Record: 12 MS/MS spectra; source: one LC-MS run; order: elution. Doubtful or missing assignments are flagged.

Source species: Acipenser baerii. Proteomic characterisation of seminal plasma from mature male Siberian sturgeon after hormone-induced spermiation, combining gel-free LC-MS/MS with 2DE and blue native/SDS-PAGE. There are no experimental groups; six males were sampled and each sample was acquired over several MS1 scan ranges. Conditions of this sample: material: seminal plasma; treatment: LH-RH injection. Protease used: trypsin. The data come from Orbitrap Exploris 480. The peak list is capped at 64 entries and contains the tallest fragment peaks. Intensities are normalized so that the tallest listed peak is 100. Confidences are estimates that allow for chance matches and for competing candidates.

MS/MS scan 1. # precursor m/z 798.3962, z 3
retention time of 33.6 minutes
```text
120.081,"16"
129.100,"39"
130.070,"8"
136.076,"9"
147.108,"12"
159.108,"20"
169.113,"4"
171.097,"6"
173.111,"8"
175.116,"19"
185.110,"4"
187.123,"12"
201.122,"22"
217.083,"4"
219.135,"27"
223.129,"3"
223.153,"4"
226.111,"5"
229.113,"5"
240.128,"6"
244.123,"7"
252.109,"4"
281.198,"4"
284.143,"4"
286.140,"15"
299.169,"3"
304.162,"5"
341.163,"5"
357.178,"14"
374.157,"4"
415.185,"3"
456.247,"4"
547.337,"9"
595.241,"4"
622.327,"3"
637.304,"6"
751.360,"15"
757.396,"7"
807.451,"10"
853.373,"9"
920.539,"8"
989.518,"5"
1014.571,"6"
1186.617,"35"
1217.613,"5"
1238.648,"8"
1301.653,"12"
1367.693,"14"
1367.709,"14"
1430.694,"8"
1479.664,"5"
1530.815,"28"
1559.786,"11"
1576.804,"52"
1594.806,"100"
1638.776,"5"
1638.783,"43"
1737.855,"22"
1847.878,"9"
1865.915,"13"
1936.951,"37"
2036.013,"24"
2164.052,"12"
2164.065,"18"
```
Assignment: DLGAVAQVHAEN(deam)GDIIAEEQRR isolated at M+1, probability 90%
PTMs: deamidation on N12
Matched peaks: 175.116 y1; 1014.571 y8; 1186.617 y10; 1301.653 y11; 1430.694 y12; 751.360 y13(2+); 1638.783 y14; 1737.855 y15; 1865.915 y16; 1936.951 y17; 2036.013 y18; 2164.065 y20; 286.140 b3; 357.178 b4; 456.247 b5; 201.122 a2

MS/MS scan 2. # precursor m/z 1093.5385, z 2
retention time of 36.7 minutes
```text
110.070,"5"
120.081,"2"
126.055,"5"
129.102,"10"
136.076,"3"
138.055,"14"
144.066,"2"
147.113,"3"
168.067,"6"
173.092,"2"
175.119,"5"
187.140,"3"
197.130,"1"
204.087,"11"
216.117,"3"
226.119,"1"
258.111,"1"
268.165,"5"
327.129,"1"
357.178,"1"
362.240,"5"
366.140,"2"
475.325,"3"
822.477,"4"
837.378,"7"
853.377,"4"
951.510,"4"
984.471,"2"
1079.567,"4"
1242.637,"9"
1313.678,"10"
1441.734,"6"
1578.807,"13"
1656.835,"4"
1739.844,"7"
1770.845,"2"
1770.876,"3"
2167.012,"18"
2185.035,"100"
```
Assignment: ATIENSQQAYQEAFEISKK isolated at M+1, probability 95%; alternatively ATIEN(deam)SQQAYQEAFEISKK, probability 5%
The extra dalton could be deamidation or an isotope peak.
PTMs: none
Matched peaks (top candidate): 147.113 y1; 362.240 y3; 475.325 y4; 822.477 y7; 951.510 y8; 1079.567 y9; 1242.637 y10; 1313.678 y11; 1441.734 y12; 1656.835 y14; 1770.876 y15; 173.092 b2; 129.102 y1-H2O; 268.165 b3-H2O; 357.178 int IEN; 120.081 imm(F); 136.076 imm(Y)

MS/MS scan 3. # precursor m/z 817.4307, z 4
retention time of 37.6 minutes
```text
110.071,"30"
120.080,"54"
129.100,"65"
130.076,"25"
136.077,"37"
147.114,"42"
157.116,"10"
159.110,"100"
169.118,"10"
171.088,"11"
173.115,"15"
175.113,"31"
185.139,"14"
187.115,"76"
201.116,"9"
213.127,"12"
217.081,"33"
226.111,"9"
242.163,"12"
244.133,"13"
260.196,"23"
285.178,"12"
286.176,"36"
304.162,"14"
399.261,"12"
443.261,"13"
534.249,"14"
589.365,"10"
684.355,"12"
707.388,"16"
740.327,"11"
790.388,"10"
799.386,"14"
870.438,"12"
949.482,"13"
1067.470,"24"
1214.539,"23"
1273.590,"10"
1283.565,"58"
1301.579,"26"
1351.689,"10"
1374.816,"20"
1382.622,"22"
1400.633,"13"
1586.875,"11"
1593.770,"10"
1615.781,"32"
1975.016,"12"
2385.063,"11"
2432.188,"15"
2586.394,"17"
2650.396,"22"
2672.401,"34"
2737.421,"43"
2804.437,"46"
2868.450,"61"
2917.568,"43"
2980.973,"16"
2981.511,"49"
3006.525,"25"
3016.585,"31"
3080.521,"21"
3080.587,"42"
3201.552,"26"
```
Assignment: SVVLMSHLGRPDGSPM(ox)PN(deam)KYSLRPVAAELK, probability 60%; alternatively SVVLMSHLGRPDGSP(ox)MPN(deam)KYSLRPVAAELK, probability 5%; alternatively SVVLM(ox)SHLGRPDGSPMPN(deam)KYSLRPVAAELK, probability 5%
These differ only in where the modification sits.
Matched peaks (top candidate): 147.114 y1; 260.196 y2; 1374.816 y12; 1586.875 y14; 1975.016 y18; 2650.396 y24; 2737.421 y25; 2868.450 y26; 2981.511 y27; 3080.587 y28; 286.176 b3; 399.261 b4; 2586.394 y24-CH4SO; 2804.437 y26-CH4SO; 2672.401 b25-CH4SO; 159.110 a2; 110.071 imm(H); 136.077 imm(Y)

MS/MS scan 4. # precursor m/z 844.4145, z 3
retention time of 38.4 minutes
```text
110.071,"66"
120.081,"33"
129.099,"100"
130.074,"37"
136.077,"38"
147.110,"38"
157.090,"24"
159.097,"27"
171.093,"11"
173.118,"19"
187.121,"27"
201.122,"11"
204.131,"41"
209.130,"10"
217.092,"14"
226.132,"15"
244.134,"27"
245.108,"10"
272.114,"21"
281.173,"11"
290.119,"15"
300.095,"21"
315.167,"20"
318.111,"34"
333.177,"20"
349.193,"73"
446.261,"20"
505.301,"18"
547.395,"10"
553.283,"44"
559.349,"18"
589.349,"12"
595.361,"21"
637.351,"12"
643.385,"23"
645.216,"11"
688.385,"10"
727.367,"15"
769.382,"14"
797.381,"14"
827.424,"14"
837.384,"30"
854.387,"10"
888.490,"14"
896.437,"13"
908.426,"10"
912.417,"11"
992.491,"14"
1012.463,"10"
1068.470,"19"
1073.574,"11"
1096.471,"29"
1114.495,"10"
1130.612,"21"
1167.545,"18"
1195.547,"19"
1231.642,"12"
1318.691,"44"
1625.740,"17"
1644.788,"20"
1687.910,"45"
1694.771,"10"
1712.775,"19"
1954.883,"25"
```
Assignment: W(ox)DTEDKVSHVSTGGGASLELLEGK, probability 70%
Matched peaks: 147.110 y1; 204.131 y2; 333.177 y3; 446.261 y4; 559.349 y5; 688.385 y6; 888.490 y8; 1073.574 y11; 1130.612 y12; 1231.642 y13; 1318.691 y14; 318.111 b2; 1114.495 b9; 315.167 y3-H2O; 769.382 y16-NH3(2+); 300.095 b2-H2O; 645.216 b5-H2O; 1096.471 b9-H2O; 1195.547 b10-H2O; 1625.740 b16-H2O; 1712.775 b17-H2O; 1954.883 b19-H2O; 290.119 a2; 110.071 imm(H)

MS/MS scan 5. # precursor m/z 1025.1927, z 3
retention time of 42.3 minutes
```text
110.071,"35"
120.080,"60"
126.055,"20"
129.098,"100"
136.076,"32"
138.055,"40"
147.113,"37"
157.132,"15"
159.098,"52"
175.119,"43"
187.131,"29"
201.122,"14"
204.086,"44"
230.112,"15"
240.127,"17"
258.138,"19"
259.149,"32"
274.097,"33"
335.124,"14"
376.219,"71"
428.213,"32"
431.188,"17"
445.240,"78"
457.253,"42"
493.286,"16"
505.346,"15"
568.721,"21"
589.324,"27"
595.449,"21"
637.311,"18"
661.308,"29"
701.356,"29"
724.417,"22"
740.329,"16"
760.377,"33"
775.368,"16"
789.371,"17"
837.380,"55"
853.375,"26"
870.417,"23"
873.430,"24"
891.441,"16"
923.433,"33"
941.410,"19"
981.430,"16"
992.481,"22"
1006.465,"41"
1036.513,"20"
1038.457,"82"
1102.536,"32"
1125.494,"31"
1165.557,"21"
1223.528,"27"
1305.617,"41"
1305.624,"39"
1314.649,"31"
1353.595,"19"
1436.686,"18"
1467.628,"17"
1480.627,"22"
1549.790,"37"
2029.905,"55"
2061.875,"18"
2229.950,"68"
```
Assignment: ALSDHHVYLEGTLLKPNMVTAGQAC(mmts)TKK isolated at M+2, probability 80%
Matched peaks: 147.113 y1; 661.308 b6; 760.377 b7; 923.433 b8; 1036.513 b9; 1165.557 b10; 1549.790 b14; 1305.624 b12-H2O; 157.132 a2; 110.071 imm(H); 136.076 imm(Y)

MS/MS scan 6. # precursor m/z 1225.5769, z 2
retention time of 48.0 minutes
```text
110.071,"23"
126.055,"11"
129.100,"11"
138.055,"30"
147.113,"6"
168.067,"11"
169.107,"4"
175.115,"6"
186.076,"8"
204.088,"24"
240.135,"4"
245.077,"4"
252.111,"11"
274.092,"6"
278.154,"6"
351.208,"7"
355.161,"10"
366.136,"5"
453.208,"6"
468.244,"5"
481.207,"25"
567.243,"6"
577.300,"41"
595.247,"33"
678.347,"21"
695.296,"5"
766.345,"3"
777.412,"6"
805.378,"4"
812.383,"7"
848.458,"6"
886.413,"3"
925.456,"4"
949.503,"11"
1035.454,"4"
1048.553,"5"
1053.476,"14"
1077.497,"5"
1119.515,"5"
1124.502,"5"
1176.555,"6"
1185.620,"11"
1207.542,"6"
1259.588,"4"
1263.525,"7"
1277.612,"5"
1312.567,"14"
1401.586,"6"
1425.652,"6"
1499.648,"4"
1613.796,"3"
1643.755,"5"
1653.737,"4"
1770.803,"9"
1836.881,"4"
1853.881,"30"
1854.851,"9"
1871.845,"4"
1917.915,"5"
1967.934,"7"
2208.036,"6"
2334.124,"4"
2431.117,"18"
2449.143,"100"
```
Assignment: VIPAADLSEQ(deam)ISTAGTEASGTGN(deam)MK, probability 65%; alternatively VIPAADLSEQISTAGTEASGTGN(deam)MK isolated at M+1, probability 15%
The extra dalton could be deamidation or an isotope peak.
Matched peaks (top candidate): 147.113 y1; 278.154 y2; 695.296 y7; 766.345 y8; 1124.502 y12; 1312.567 y14; 1425.652 y15; 1770.803 y18; 1035.454 y21(2+); 1119.515 y23(2+); 1207.542 y13-H2O

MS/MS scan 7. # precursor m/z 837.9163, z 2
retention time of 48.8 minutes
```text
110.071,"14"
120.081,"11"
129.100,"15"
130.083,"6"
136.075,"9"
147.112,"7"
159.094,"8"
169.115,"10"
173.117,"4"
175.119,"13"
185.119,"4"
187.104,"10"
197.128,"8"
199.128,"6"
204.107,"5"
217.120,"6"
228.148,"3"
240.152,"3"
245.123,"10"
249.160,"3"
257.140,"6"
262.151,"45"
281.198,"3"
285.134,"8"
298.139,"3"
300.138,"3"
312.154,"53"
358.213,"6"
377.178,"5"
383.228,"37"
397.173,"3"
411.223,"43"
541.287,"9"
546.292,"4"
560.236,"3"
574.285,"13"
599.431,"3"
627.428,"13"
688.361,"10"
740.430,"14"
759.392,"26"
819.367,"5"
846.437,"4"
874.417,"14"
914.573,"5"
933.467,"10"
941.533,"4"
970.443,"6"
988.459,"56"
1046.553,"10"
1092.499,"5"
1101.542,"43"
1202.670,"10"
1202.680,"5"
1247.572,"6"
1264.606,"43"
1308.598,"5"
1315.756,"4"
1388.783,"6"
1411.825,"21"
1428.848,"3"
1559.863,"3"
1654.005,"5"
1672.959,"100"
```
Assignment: (+26)-LGDVYINDAFGTAHR, probability 90%
PTMs: an acetaldehyde adduct on the N-terminus
Error: +1.1 ppm
Matched peaks: 175.119 y1; 541.287 y5; 759.392 y7; 874.417 y8; 988.459 y9; 1101.542 y10; 1264.606 y11; 197.128 b2; 312.154 b3; 411.223 b4; 574.285 b5; 1247.572 y11-NH3; 970.443 b9-NH3; 383.228 a4; 546.292 a5; 110.071 imm(H); 120.081 imm(F); 136.075 imm(Y)

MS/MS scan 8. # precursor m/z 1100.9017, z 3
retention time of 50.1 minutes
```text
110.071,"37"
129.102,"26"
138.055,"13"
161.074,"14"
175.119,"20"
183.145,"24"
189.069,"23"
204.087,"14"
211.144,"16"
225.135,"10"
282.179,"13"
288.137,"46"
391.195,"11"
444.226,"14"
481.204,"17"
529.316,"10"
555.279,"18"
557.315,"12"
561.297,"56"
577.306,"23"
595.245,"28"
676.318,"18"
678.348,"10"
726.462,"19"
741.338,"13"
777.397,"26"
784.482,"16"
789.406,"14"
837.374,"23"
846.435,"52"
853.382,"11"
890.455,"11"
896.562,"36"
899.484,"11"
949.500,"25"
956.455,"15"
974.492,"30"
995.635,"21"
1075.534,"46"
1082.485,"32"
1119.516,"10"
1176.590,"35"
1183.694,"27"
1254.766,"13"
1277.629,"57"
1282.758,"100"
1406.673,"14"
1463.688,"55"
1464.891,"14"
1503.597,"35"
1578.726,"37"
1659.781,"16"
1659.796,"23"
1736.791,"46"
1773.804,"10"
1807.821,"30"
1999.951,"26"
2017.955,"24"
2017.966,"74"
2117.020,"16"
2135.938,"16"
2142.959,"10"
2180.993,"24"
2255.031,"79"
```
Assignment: GMVVGIKVDKGVVPLAGTDGETTTQGLDGLSER isolated at M+1, probability 99%
PTMs: none
Matched peaks: 175.119 y1; 391.195 y3; 561.297 y5; 676.318 y6; 789.406 y7; 846.435 y8; 974.492 y9; 1075.534 y10; 1176.590 y11; 1277.629 y12; 1406.673 y13; 1463.688 y14; 1578.726 y15; 1736.791 y17; 1807.821 y18; 2017.966 y20; 2117.020 y21; 189.069 b2; 288.137 b3; 444.226 b5; 557.315 b6; 784.482 b8; 899.484 b9; 1183.694 b12; 1282.758 b13; 1999.951 y20-H2O; 161.074 a2; 529.316 a6; 1254.766 a13; 211.144 int PL; 282.179 int PLA; 555.279 int PLAGTD

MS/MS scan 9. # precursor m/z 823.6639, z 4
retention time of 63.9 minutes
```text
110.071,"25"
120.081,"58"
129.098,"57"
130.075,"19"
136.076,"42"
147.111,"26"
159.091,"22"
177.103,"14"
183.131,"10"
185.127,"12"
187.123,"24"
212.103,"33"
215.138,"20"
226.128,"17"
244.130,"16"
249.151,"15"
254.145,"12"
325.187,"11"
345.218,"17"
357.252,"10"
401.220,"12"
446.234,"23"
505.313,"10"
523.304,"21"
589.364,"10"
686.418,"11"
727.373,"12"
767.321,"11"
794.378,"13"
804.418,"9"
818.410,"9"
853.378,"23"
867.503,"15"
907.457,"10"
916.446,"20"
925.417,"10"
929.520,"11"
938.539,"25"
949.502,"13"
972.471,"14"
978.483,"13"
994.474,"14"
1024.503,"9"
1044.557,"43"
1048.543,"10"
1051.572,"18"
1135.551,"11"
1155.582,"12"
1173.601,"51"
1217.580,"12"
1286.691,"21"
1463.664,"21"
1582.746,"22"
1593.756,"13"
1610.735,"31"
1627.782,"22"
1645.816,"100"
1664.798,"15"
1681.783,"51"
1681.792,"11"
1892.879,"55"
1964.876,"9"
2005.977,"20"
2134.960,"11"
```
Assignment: AKYGKDATNVGDEGGFAPNILEN(deam)NEALELLK, probability 80%; alternatively AKYGKDATNVGDEGGFAPNILENN(deam)EALELLK, probability 10%
These differ only in where the modification sits.
Matched peaks (top candidate): 147.111 y1; 929.520 y8; 1044.557 y9; 1173.601 y10; 1286.691 y11; 1048.543 b10; 1463.664 b15; 1610.735 b16; 1681.783 b17; 1892.879 b19; 2005.977 b20; 1155.582 y10-H2O; 818.410 b8-NH3; 994.474 b20-H2O(2+); 1582.746 a16; 325.187 int PNI; 120.081 imm(F); 136.076 imm(Y)

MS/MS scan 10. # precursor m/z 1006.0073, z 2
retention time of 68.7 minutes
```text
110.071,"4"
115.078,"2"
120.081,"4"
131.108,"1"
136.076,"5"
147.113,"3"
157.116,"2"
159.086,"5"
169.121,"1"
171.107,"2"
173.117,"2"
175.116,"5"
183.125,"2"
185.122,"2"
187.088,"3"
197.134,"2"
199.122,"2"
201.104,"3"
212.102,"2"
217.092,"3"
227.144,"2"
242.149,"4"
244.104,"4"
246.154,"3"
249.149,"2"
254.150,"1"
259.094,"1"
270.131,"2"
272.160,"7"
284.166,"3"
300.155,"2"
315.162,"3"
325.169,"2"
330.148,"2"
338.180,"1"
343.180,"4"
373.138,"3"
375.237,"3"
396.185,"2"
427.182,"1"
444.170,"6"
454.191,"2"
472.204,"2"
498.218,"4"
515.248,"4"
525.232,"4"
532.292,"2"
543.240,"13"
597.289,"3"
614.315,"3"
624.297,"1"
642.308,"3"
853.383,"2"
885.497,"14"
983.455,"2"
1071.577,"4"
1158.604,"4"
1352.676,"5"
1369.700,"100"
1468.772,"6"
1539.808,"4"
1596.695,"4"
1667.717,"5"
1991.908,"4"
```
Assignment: VGGEEAVPNSWPWQVSLR, probability 90%
PTMs: none
Error: +2.0 ppm
Specificity: one end was not made by the enzyme
Matched peaks: 175.116 y1; 375.237 y3; 885.497 y7; 1071.577 y8; 1158.604 y9; 1369.700 y11; 1468.772 y12; 1539.808 y13; 472.204 b5; 543.240 b6; 642.308 b7; 1352.676 y11-NH3; 454.191 b5-H2O; 525.232 b6-H2O; 624.297 b7-H2O; 515.248 a6; 614.315 a7; 212.102 int PN; 259.094 int EE; 300.155 int EAV; 373.138 int GGEE

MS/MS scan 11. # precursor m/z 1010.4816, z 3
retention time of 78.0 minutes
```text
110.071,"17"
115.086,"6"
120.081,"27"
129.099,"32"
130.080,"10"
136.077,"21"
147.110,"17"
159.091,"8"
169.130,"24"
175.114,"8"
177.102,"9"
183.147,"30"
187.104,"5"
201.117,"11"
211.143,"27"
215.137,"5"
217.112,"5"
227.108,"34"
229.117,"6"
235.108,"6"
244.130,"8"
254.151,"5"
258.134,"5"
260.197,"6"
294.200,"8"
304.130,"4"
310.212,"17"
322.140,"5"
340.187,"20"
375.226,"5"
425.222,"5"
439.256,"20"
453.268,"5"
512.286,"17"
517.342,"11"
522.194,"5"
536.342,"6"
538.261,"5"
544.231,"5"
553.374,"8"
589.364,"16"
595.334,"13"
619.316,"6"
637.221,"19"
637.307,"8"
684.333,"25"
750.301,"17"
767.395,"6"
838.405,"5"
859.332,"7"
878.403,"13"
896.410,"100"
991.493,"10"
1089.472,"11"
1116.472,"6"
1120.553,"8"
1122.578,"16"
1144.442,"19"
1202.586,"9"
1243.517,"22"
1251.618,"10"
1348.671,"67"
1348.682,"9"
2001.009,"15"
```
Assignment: YASIC(mmts)QM(ox)N(deam)GIVPIVEPEILPDGDHDLK, probability 85%
PTMs: methylthio (MMTS) blocking on C5, oxidation on M7 and deamidation on N8
Error: -0.1 ppm
Matched peaks: 147.110 y1; 260.197 y2; 375.226 y3; 512.286 y4; 684.333 y6; 896.410 y8; 1122.578 y10; 1251.618 y11; 1348.671 y12; 235.108 b2; 322.140 b3; 1144.442 b10; 1243.517 b11; 878.403 y8-H2O; 991.493 y9-H2O; 304.130 b3-H2O; 211.143 int PI; 229.117 int VE; 310.212 int IVP; 340.187 int PEI; 439.256 int PIVE; 453.268 int PEIL; 522.194 int PDGDH; 637.221 int PDGDHD; 110.071 imm(H); 136.077 imm(Y)

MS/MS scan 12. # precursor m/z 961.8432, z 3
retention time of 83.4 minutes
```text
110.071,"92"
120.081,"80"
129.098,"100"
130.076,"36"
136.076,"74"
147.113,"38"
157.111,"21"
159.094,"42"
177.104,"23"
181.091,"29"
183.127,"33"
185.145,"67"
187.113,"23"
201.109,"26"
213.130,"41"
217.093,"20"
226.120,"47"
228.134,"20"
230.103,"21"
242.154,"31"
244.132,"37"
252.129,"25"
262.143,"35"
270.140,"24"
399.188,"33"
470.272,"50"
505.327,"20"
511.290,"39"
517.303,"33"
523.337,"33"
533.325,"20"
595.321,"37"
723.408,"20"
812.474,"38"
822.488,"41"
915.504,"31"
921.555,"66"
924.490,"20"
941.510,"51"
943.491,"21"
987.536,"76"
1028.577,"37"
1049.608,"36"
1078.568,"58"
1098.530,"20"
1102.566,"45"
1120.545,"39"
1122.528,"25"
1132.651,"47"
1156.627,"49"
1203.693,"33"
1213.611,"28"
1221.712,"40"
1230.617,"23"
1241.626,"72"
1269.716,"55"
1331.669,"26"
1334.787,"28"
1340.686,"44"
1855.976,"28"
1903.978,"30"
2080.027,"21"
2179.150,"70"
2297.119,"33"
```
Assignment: RPLIDQVVQTALSETQ(deam)DPEEVSVTVK isolated at M+1, probability 85%
PTMs: deamidation on Q16
Matched peaks: 147.113 y1; 533.325 y5; 987.536 y9; 1102.566 y10; 723.408 b6; 822.488 b7; 921.555 b8; 1049.608 b9; 1221.712 b11; 1334.787 b12; 1213.611 y11-H2O; 1132.651 b10-H2O; 1203.693 b11-H2O